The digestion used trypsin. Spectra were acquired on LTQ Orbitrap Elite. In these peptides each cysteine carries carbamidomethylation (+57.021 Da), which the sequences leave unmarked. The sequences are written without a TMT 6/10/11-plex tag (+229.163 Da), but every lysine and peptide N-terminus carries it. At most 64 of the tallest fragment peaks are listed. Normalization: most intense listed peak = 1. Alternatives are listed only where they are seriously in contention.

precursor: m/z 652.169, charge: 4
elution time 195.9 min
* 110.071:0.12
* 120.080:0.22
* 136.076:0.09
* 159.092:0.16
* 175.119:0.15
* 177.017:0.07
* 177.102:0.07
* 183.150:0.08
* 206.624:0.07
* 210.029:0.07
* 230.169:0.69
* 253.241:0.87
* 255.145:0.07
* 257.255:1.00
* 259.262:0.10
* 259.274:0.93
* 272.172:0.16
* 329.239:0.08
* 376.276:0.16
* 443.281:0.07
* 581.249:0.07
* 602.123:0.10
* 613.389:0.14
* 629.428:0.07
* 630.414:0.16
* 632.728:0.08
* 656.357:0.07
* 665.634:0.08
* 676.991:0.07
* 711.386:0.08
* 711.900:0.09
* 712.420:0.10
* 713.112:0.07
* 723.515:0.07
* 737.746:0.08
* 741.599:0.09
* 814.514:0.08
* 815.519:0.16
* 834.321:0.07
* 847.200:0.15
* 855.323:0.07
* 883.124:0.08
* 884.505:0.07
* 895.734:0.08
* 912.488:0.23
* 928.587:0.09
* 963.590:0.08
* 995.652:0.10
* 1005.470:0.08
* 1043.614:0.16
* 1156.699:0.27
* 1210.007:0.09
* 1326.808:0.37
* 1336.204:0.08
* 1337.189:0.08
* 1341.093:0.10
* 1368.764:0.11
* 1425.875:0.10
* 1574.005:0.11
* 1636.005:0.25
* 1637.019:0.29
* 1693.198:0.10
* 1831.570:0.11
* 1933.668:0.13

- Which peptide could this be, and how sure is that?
  VNLGKPLVGILDLWKPR
Confidence: confident, 99%

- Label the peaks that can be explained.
  159.092: W immonium | 175.119: y1 | 230.169: tag ion | 255.145: y2-NH3 | 272.172: y2 | 329.239: b1 | 443.281: b2 | 613.389: b4 | 629.428: y3 | 815.519: y4 | 928.587: y5 | 1043.614: y6 | 1156.699: y7 | 1326.808: y9 | 1425.875: y10 | 1636.005: y12 | 1637.019: y12 M+1

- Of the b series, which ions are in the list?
  b1, b2 and b4.

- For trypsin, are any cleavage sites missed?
  There are none.

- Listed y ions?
  y1, y2, y3, y4, y5, y6, y7, y9, y10 and y12.